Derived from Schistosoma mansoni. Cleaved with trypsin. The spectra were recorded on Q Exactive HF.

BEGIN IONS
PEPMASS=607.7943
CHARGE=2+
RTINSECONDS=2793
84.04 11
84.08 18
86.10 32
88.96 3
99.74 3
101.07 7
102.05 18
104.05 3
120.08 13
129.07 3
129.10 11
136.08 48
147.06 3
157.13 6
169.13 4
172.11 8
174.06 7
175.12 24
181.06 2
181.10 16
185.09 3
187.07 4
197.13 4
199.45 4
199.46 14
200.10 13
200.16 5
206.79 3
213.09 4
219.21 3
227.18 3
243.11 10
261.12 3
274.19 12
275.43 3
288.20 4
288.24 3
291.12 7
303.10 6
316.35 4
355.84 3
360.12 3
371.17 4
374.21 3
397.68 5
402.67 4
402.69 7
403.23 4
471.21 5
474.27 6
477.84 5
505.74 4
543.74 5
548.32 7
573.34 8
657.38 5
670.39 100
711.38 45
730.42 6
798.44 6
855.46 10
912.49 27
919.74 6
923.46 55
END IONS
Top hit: [+42.0106]-MEGGQPVAEVR, near certain, 99%
Modified residues: acetylation on the N-terminus
Molecular formula: C50H83N15O18S
Monoisotopic mass: 1213.5761 Da
Precursor error: -1.7 ppm
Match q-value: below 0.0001
From protein: Smp_201440 (G4VBL2)
Species: Schistosoma mansoni
Order not fixed by the main ion series: none
Ion assignments: 84.04 (imm(E-H2O)), 101.07 (imm(Q)), 102.05 (imm(E)), 104.05 (imm(M)), 174.06 (b1), 175.12 (y1), 243.11 (internal GGQ), 274.19 (y2), 303.10 (b2), 360.12 (b3), 403.23 (y3), 474.27 (y4), 573.34 (y5), 670.39 (y6), 798.44 (y7), 855.46 (y8), 912.49 (y9)